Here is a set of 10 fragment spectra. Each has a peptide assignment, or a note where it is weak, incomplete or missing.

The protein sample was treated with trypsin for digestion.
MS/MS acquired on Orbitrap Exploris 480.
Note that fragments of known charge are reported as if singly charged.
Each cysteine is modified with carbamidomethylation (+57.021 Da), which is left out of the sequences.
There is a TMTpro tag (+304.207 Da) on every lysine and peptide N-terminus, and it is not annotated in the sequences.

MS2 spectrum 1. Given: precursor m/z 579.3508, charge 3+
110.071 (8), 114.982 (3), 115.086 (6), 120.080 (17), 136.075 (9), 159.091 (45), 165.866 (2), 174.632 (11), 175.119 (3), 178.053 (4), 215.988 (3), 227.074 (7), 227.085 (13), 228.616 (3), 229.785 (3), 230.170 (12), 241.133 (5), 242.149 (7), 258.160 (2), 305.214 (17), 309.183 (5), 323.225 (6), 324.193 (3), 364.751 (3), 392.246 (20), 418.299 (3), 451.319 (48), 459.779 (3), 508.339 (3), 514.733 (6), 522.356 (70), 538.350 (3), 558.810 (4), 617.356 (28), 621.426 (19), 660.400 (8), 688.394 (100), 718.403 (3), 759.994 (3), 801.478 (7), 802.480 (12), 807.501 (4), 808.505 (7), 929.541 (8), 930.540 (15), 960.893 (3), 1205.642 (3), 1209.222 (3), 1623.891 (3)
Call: SPAGALQWVAK
Estimated probability: 99%
Lower-ranked matches: nothing close
Elemental formula: C68[13C]14H132N16[15N]4O20
Intensity explained: 66%
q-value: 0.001
Observed mass: 1735.031 Da
Labelled peaks: b5 = 688.394; y2 = 522.356; y1 = 451.319; immonium W = 159.091; b4 = 617.356; b1 = 392.246; y3 = 621.426; intact tag = 305.214; a5 = 660.400; b7 = 929.541; b6 = 801.478; int LQ = 242.149; y4 = 807.501

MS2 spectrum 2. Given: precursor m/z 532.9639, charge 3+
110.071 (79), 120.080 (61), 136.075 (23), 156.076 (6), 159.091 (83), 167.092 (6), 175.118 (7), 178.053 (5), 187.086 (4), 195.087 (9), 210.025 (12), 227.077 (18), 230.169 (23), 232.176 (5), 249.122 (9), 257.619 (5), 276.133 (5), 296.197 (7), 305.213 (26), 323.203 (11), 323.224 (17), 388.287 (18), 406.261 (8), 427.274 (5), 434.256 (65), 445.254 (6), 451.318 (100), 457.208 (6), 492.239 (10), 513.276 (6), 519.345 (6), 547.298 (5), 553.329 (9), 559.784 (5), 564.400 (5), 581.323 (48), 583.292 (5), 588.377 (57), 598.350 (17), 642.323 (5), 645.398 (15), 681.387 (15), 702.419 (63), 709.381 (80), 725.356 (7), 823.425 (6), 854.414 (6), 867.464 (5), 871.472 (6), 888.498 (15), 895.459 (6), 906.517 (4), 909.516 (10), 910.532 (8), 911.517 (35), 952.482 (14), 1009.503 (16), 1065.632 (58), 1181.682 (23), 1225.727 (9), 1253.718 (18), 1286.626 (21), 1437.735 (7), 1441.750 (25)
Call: EFQWGGHK
Estimated probability: 99%
Lower-ranked matches: nothing close
Elemental formula: C62[13C]14H111N15[15N]4O18
Intensity explained: 63%
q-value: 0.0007
Observed mass: 1595.870 Da
Labelled peaks: y1 = 451.318; immonium W = 159.091; b3 = 709.381; immonium H = 110.071; b1 = 434.256; y4 = 702.419; immonium F = 120.080; y2 = 588.377; b2 = 581.323; intact tag = 305.213; b6 = 1009.503; a3 = 681.387; y3 = 645.398; y5 = 888.498; b5 = 952.482; y3^2 = 323.203; a2 = 553.329; int GH = 195.087; a1 = 406.261; y5-NH3 = 871.472; b4 = 895.459; int GH-CO = 167.092; int FQ = 276.133; a4 = 867.464

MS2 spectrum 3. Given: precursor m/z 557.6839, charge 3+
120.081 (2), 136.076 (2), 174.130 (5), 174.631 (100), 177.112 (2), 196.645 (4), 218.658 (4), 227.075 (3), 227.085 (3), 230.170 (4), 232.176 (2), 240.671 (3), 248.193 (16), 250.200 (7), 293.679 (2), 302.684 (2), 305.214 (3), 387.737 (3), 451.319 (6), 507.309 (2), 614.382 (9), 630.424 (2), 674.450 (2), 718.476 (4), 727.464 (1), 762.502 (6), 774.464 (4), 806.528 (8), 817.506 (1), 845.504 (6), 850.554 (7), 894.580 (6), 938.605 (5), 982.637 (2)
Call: TTPLGAVIYK
Estimated probability: 90%
Lower-ranked matches: nothing close
Elemental formula: C66[13C]14H133N13[15N]4O20
Intensity explained: 14%
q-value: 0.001
Observed mass: 1670.030 Da
Labelled peaks: y2 = 614.382; b6 = 845.504; y1 = 451.319; b5 = 774.464; intact tag = 305.214; b2 = 507.309; immonium Y = 136.076; y3 = 727.464; a6 = 817.506

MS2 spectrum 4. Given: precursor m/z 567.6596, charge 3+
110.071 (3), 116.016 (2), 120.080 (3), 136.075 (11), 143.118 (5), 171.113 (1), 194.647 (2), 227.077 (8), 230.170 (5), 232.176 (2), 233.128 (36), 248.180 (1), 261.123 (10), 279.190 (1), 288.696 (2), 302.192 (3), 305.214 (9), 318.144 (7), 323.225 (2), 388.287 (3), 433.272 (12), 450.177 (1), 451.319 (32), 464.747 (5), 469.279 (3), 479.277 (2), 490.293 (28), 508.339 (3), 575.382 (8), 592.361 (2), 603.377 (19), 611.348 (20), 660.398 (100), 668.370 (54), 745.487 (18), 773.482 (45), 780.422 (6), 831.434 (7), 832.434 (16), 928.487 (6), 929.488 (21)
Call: QGIGLPYGCK
Estimated probability: 99%
Lower-ranked matches: nothing close
Elemental formula: C64[13C]14H127N15[15N]4O20S
Intensity explained: 83%
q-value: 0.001
Observed mass: 1699.957 Da
Labelled peaks: b4 = 660.398; y3 = 668.370; b5 = 773.482; int PY-CO = 233.128; y1 = 451.319; b2 = 490.293; y2 = 611.348; b3 = 603.377; a5 = 745.487; b1 = 433.272; immonium Y = 136.075; int PY = 261.123; intact tag = 305.214; a3 = 575.382; int PYG = 318.144; y4 = 831.434; y5 = 928.487; y5^2 = 464.747; int GI-CO = 143.118; int GI = 171.113

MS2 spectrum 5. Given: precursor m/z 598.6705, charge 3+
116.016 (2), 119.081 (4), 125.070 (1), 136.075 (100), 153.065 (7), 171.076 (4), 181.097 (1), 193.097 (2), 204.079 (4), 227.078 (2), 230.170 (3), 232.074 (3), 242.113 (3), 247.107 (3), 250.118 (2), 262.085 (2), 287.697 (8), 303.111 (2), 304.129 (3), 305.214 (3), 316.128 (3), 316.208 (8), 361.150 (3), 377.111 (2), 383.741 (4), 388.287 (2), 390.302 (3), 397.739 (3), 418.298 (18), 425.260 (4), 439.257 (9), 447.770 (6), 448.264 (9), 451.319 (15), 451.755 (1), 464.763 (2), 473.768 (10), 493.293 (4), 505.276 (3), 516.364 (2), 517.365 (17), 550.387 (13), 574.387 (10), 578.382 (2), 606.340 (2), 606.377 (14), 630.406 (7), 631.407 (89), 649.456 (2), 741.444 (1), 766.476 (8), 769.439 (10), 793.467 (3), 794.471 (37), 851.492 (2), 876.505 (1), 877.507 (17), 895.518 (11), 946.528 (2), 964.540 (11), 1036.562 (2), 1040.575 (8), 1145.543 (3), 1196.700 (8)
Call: STLYCTDVVK
Estimated probability: 99%
Lower-ranked matches: nothing close
Elemental formula: C67[13C]14H134N14[15N]4O24S
Intensity explained: 31%
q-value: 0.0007
Observed mass: 1792.990 Da
Labelled peaks: immonium Y = 136.075; y1 = 451.319; b3 = 606.377; y2 = 550.387; b4 = 769.439; b2 = 493.293; intact tag = 305.214; b7 = 1145.543; a3 = 578.382; int CTD = 377.111; y3 = 649.456; a4 = 741.444

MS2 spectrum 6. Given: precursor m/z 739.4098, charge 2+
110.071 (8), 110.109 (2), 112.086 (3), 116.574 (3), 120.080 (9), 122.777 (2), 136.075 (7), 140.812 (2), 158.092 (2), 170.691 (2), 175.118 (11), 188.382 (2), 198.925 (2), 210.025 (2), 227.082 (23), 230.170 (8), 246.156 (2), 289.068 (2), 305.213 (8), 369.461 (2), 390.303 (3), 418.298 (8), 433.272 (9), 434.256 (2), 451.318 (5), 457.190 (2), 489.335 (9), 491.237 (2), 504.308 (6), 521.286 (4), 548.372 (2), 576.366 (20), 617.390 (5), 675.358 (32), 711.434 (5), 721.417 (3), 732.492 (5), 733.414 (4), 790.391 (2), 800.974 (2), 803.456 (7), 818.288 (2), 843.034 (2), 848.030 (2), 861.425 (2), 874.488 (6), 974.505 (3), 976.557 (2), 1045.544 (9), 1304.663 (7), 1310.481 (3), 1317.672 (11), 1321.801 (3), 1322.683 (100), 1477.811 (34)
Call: QALADALMNAR
Estimated probability: 99%
Lower-ranked matches: nothing close
Elemental formula: C56[13C]7H109N17[15N]2O19S
Intensity explained: 34%
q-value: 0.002
Observed mass: 1476.805 Da
Labelled peaks: parent = 1477.811; y6 = 675.358; y1 = 175.118; b1 = 433.272; y10 = 1045.544; intact tag = 305.213; b5 = 803.456; b6 = 874.488; b2 = 504.308; b3 = 617.390; immonium R-NH3 = 112.086; y9 = 974.505; y7 = 790.391; y2 = 246.156; y4 = 491.237; y8 = 861.425; y1-NH3 = 158.092

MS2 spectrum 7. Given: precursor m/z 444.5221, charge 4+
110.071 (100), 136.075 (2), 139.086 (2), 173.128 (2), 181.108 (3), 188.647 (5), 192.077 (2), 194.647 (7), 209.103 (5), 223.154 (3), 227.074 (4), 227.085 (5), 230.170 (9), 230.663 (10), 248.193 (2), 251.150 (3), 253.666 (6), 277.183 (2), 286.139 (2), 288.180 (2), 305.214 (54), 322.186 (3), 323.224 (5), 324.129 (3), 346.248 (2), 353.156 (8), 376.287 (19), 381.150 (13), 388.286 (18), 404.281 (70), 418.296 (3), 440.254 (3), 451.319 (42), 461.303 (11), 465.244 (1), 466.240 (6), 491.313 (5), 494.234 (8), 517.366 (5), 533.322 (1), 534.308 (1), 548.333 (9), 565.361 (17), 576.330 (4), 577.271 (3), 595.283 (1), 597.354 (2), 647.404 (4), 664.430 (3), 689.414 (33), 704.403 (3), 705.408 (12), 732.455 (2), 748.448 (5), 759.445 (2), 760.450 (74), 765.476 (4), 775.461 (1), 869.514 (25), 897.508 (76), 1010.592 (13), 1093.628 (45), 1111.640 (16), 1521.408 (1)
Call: VLGDAHITVNK
Estimated probability: 99%
Lower-ranked matches: nothing close
Elemental formula: C67[13C]14H137N17[15N]4O22
Intensity explained: 81%
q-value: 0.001
Observed mass: 1774.059 Da
Labelled peaks: immonium H = 110.071; b6 = 897.508; b5 = 760.450; b1 = 404.281; intact tag = 305.214; b8-H2O = 1093.628; y1 = 451.319; b4 = 689.414; a6 = 869.514; a1 = 376.287; y2 = 565.361; b8 = 1111.640; b7 = 1010.592; int GDAH = 381.150; y2-NH3 = 548.333; int AH = 209.103; b2 = 517.366; y4-NH3 = 748.448; y3-NH3 = 647.404; y4 = 765.476; int HI = 251.150; int HI-CO = 223.154; int AH-CO = 181.108; int DAH = 324.129; b6-H2O^2 = 440.254; int AHI = 322.186; y3 = 664.430; int LGD = 286.139; a5 = 732.455

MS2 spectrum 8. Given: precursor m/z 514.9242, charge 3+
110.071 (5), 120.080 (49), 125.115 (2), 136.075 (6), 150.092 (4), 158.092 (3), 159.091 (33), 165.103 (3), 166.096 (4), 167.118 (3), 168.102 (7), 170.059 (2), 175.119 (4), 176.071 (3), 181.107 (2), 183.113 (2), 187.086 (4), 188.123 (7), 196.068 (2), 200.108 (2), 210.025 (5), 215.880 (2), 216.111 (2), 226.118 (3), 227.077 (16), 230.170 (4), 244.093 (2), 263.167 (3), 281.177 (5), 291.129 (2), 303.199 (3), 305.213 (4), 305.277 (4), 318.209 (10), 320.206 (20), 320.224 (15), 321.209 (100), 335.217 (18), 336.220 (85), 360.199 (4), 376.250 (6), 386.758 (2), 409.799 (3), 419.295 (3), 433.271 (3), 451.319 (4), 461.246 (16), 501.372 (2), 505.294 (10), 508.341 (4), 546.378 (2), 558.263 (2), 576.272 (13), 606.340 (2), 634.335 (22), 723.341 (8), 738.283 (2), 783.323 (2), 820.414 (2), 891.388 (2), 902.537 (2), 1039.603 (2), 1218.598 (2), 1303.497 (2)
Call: AEEWFDTGQR
Estimated probability: 99%
Lower-ranked matches: nothing close
Elemental formula: C62[13C]7H100N16[15N]2O22
Intensity explained: 32%
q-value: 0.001
Observed mass: 1541.751 Da
Labelled peaks: immonium F = 120.080; immonium W = 159.091; b3 = 634.335; y4 = 461.246; y5 = 576.272; b2 = 505.294; y6 = 723.341; b1 = 376.250; intact tag = 305.213; y3 = 360.199; y1 = 175.119; y1-NH3 = 158.092; a3 = 606.340; b4 = 820.414; y5-H2O = 558.263

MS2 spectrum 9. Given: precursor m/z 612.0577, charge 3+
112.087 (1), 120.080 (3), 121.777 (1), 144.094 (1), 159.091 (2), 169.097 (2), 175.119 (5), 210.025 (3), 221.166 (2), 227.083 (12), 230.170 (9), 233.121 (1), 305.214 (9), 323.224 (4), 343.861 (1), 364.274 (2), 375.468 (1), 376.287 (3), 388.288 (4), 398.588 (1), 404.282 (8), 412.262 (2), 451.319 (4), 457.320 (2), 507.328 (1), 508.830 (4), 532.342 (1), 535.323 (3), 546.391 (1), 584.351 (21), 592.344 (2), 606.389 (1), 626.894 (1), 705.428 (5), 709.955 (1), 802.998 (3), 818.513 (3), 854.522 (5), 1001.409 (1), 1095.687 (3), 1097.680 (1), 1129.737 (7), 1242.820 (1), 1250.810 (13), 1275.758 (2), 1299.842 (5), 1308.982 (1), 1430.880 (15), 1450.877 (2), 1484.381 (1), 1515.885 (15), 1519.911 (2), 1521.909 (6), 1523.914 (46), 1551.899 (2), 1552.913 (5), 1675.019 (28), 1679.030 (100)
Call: VMGLLKPALAGR
Estimated probability: 50%
Lower-ranked matches: VMGILKPALAGR (50%)
The sequence fits with Ile and with Leu.
Observed mass: 1833.151 Da
Labelled peaks (best match): y6 = 584.351; y11 = 1430.880; b6 = 1250.810; intact tag = 305.214; b1 = 404.282; y8 = 1129.737; y1 = 175.119; y10 = 1299.842; b4 = 705.428; y7^2 = 508.830; b2 = 535.323; a1 = 376.287; b5 = 818.513; b3 = 592.344; immonium R-NH3 = 112.087; a2 = 507.328; b8^2 = 709.955; y9 = 1242.820

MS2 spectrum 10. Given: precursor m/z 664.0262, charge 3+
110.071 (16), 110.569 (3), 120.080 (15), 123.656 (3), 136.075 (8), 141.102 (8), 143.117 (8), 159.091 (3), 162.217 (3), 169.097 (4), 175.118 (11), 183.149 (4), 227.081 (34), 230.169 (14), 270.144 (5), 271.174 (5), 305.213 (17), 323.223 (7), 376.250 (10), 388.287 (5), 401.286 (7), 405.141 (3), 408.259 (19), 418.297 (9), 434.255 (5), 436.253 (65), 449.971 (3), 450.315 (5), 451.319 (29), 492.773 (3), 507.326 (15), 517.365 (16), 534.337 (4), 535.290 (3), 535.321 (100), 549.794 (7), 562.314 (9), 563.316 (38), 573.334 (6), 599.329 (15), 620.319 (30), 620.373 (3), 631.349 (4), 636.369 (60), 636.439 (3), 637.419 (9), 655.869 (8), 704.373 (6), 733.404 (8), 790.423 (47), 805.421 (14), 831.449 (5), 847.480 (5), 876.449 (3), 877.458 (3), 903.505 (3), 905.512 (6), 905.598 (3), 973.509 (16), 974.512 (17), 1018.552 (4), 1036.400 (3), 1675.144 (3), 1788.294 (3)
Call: EADLGLNPATMGDIIR
Estimated probability: 99%
Lower-ranked matches: nothing close
Elemental formula: C79[13C]7H145N21[15N]2O28S
Intensity explained: 24%
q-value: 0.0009
Observed mass: 1989.057 Da
Labelled peaks: b5 = 790.423; b3 = 620.319; y9+i = 974.512; intact tag = 305.213; y9 = 973.509; y7 = 805.421; y1 = 175.118; b4 = 733.404; y3 = 401.286; y6 = 704.373; y5 = 573.334; y2-NH3 = 271.174; b1 = 434.255; b6 = 903.505